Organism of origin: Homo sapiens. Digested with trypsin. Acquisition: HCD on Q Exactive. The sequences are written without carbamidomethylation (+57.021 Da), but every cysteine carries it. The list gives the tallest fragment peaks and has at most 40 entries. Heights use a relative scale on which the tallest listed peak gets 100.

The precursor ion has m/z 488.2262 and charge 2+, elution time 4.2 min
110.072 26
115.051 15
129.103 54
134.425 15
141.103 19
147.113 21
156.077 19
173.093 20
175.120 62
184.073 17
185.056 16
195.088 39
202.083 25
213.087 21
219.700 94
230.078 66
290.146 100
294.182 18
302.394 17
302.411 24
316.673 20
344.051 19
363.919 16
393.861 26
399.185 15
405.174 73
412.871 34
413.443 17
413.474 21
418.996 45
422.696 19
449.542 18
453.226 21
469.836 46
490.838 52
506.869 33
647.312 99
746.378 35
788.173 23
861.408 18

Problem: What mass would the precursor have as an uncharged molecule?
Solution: 974.438 Da, obtained as 2 × (m/z − 1.00728).

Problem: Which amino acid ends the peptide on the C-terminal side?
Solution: Arginine (R)

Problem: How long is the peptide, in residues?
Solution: It has 7 residues.

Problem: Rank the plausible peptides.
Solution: NDVK[GG]DDR
Assignment confidence: highly likely, 90%

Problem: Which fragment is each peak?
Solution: 290.146 y2; 647.312 y4; 405.174 y3; 230.078 b2; 175.120 y1; 746.378 y5; 202.083 a2; 422.696 y6-NH3(2+); 861.408 y6